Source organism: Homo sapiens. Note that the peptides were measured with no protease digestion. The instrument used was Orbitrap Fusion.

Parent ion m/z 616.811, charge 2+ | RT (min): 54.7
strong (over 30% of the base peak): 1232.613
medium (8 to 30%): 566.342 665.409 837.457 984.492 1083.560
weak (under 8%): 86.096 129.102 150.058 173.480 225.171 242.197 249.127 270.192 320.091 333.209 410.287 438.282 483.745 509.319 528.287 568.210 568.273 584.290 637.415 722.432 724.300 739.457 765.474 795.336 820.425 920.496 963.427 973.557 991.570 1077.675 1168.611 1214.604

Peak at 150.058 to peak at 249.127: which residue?
Gap 99.069: valine (V), residue mass 99.068.

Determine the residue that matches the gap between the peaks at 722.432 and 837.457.
Between the peaks lies a gap of 115.025, matching aspartate (D), for which the residue mass is 115.027.

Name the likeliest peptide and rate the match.
1. RLPAAGVGDM(ox)VM | 0.99

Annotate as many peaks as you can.
  86.096 imm L/I
  150.058 y(1)+
  242.197 a(2)+
  249.127 y(2)+
  270.192 b(2)+
  320.091 GDM(ox) internal
  333.209 b(7)++
  410.287 a(4)+
  438.282 b(4)+
  483.745 b(10)-H2O++
  509.319 b(5)+
  566.342 b(6)+
  568.210 y(5)+
  637.415 a(7)+
  665.409 b(7)+
  722.432 b(8)+
  724.300 y(7)+
  795.336 y(8)+
  820.425 b(9)-NH3+
  837.457 b(9)+
  920.496 b(10)-CH4SO+
  963.427 y(10)+
  984.492 b(10)+
  1083.560 b(11)+
  1232.613 p+

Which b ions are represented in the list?
b2, b4, b5, b6, b7, b8, b9, b10 and b11.

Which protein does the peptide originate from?
Large ribosomal subunit protein uL14 (RPL23, P62829), residues 51 to 62.

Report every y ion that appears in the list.
y1, y2, y5, y7, y8 and y10.

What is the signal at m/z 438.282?
mz=438.282; ion=b(4)+; description=the first 4 residues (RLPA), charge 1+